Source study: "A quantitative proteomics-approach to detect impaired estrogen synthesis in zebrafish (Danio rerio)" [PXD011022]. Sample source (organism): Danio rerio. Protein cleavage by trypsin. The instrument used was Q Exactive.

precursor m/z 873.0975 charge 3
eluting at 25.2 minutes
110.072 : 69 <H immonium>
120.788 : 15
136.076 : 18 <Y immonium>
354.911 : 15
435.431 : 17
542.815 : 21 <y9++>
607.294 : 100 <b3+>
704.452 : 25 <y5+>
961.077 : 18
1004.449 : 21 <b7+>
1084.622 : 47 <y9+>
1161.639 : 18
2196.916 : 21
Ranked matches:
  [TMT6plex]-DFDPGQDTYQHPPADGSALK[TMT6plex] (0.60)
  something else (0.40)